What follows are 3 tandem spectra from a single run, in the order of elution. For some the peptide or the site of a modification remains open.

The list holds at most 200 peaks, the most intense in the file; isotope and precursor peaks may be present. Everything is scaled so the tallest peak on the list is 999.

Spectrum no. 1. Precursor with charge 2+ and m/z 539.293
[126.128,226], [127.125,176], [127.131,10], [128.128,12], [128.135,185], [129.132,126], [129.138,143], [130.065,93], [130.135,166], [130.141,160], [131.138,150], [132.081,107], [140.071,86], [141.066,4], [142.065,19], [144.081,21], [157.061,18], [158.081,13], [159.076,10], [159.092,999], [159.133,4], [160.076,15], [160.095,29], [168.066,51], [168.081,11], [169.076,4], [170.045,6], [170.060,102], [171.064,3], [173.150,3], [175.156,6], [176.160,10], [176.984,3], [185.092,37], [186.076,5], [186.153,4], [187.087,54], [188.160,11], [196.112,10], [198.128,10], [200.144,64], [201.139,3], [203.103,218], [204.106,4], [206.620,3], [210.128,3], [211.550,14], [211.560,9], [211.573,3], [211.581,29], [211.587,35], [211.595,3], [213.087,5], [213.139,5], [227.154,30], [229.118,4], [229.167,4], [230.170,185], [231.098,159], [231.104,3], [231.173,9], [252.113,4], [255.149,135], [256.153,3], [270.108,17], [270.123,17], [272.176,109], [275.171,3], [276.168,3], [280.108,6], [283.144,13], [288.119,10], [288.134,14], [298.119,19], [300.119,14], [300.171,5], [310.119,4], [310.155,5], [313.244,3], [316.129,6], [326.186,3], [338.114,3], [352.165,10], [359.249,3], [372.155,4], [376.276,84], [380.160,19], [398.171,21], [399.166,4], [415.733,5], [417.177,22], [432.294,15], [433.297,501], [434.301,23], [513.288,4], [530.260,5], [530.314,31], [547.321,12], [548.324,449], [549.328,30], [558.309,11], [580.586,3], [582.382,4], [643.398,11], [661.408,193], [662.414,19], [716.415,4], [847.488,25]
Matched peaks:
376.276	y1+ +K[TMT6plex]
433.297	y2+ +G
548.324	y3+ +D
661.408	y4+ +L
847.488	y5+ +W
231.098	b2+ +TE
417.177	b3+ +W
530.260	b4+ +L
359.249	y1-NH3+
530.314	y3-H2O+
643.398	y4-H2O+
415.733	y5-NH3++
213.087	b2-H2O+
399.166	b3-H2O+
203.103	a2+
229.118	int. LD
272.176	int. WL-CO
288.134	int. EW-CO
298.119	int. EW-H2O
300.171	int. WL
316.129	int. EW
159.092	imm. W
230.170	cleaved tag
126.128	reporter
127.125	reporter
127.131	reporter
128.128	reporter
128.135	reporter
129.132	reporter
129.138	reporter
130.135	reporter
130.141	reporter
131.138	reporter
160.095	imm. W isotope
204.106	a2+ isotope
231.173	cleaved tag isotope
434.301	y2+ isotope
549.328	y3+ isotope
662.414	y4+ isotope
Potential peptides:
1. TEWLDGK[TMT6plex] [0.98]
Mods: a TMT 6/10/11-plex tag on K7; Molecular formula: C46[13C]4H77N10[15N]O15; Share of listed intensity explained: 78%; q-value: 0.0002

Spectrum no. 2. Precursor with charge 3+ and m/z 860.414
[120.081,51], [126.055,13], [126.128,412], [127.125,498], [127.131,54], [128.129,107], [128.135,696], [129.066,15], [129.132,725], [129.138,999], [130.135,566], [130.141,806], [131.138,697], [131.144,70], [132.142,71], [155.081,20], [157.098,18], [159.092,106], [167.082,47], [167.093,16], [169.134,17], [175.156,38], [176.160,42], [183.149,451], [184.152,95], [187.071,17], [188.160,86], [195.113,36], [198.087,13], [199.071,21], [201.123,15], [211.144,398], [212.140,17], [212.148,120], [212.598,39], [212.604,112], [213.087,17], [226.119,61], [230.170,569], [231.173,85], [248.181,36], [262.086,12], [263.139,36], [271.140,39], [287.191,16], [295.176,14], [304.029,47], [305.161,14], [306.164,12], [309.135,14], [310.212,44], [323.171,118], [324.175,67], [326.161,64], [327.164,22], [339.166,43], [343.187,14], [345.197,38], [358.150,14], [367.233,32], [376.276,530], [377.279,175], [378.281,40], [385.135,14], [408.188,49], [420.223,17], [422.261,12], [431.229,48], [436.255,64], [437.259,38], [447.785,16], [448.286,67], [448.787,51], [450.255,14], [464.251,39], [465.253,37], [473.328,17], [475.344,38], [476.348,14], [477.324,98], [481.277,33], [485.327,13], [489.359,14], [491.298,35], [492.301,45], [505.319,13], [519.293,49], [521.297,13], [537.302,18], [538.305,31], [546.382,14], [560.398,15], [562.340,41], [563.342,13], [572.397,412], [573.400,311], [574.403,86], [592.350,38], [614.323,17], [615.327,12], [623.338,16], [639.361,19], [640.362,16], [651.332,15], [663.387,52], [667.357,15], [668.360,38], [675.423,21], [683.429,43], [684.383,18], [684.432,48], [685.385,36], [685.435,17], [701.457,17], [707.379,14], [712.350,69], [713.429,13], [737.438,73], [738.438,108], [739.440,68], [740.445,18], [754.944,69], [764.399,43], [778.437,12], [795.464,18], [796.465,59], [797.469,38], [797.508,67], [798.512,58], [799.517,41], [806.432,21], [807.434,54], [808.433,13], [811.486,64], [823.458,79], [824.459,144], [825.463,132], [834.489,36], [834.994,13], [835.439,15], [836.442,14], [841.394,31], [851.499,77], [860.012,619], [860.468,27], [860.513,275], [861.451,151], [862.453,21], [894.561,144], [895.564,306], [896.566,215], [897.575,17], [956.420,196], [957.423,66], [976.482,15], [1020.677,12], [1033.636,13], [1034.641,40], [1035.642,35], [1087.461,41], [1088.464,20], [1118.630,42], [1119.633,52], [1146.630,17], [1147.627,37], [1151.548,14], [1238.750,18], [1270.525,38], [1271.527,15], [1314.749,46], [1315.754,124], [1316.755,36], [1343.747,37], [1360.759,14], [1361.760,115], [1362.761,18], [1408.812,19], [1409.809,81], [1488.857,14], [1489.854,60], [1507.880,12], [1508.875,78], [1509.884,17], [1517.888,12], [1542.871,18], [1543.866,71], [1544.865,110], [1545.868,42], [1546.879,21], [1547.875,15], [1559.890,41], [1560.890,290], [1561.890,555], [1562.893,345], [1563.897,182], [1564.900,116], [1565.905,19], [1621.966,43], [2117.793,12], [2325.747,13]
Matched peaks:
376.276	y1+ +K[TMT6plex]
477.324	y2+ +T
592.350	y3+ +D
707.379	y4+ +D
764.399	y5+ +G
287.191	b1+ +[TMT6plex]-G
450.255	b2+ +Y
712.350	b4+ +FD
841.394	b5+ +E
956.420	b6+ +D
1087.461	b7+ +M
1270.525	b9-H2O+
422.261	a2+
120.081	imm. F
230.170	cleaved tag
126.128	reporter
127.125	reporter
127.131	reporter
128.129	reporter
128.135	reporter
129.132	reporter
129.138	reporter
130.135	reporter
130.141	reporter
131.138	reporter
131.144	reporter
132.142	reporter isotope
231.173	cleaved tag isotope
377.279	y1+ isotope
378.281	y1+ 2nd isotope
957.423	b6+ isotope
1088.464	b7+ isotope
1271.527	b9-H2O+ isotope
Potential peptides:
1. [TMT6plex]-GYFDEDMNSILADP[Oxidation]GDDTK[TMT6plex] selected as M+2 [0.65]
2. anything else [0.35]

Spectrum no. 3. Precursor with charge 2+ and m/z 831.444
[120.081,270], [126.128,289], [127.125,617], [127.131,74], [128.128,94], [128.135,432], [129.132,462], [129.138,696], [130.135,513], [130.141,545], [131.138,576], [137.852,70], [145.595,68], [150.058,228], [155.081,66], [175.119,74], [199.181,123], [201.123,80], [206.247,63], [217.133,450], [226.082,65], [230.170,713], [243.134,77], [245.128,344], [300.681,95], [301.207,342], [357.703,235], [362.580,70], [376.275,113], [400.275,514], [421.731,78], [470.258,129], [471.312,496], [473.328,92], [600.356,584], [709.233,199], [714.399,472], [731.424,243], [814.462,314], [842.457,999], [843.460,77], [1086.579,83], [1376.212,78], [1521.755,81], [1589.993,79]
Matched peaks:
150.058	y1+ +M
301.207	b1+ +[TMT6plex]-A
400.275	b2+ +V
471.312	b3+ +A
600.356	b4+ +E
714.399	b5+ +N
842.457	b6+ +Q
1086.579	b8+ +PF
814.462	a6+
217.133	int. PF-CO
243.134	int. IE
245.128	int. PF
120.081	imm. F
230.170	cleaved tag
126.128	reporter
127.125	reporter
127.131	reporter
128.128	reporter
128.135	reporter
129.132	reporter
129.138	reporter
130.135	reporter
130.141	reporter
131.138	reporter
843.460	b6+ isotope
Potential peptides:
1. [TMT6plex]-AVAENQPFLIEAM [0.99]
Mods: a TMT 6/10/11-plex tag on the N-terminus; Molecular formula: C72[13C]4H121N16[15N]O22S; Share of listed intensity explained: 83%; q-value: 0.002

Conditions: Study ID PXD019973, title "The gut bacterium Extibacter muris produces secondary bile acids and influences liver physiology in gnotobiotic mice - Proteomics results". Organism of origin: Mus musculus. Liver lysed in urea/CHAPS buffer, desalted, TMT-10-plex labelled; nano-UPLC (C18, 150 min gradient) on Q Exactive HF; search against mouse UniProt in ProteomeDiscoverer 2.2. Sample details: material: liver. The protein sample was treated with trypsin for digestion. Data acquired on Q Exactive HF.